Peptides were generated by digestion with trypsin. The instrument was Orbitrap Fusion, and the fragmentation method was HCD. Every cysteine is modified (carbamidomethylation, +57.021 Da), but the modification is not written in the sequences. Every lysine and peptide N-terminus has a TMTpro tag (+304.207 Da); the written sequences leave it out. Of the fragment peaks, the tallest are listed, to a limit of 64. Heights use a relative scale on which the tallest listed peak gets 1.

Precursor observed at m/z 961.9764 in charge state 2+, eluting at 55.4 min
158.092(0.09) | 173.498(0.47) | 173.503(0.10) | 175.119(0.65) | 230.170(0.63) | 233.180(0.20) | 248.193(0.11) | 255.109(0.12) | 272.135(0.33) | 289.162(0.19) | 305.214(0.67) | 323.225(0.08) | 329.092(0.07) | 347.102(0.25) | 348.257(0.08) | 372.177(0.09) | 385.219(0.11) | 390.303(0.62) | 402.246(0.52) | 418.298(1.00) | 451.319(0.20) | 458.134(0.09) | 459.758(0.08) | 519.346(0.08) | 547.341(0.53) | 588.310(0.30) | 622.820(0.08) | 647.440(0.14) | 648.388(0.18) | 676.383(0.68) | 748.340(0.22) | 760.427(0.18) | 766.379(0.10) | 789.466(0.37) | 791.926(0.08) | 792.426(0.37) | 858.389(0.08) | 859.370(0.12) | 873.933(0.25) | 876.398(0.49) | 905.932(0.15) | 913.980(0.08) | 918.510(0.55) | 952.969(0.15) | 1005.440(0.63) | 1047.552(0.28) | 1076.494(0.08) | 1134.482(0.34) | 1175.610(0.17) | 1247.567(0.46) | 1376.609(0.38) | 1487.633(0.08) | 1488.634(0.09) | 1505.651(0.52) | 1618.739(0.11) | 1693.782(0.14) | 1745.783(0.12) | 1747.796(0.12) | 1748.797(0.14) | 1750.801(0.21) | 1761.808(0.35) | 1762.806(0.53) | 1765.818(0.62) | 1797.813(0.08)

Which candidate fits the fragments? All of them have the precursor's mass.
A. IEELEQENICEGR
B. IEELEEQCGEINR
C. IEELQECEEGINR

B.

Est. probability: 99%
Interpreted peaks:
- 175.119: y1+
- 289.162: y2+
- 402.246: y3+
- 588.310: y5+
- 748.340: y6+
- 876.398: y7+
- 1005.440: y8+
- 1134.482: y9+
- 1247.567: y10+
- 1376.609: y11+
- 1505.651: y12+
- 418.298: b1+
- 547.341: b2+
- 676.383: b3+
- 789.466: b4+
- 918.510: b5+
- 1047.552: b6+
- 1175.610: b7+
- 158.092: y1-NH3+
- 272.135: y2-NH3+
- 385.219: y3-NH3+
- 858.389: y7-H2O+
- 859.370: y7-NH3+
- 1487.633: y12-H2O+
- 1488.634: y12-NH3+
- 390.303: a1+
- 519.346: a2+
- 648.388: a3+
- 952.969: precursor-H2O++
- 329.092: int. CGE-H2O
- 347.102: int. CGE
- 372.177: int. EEL
- 305.214: intact tag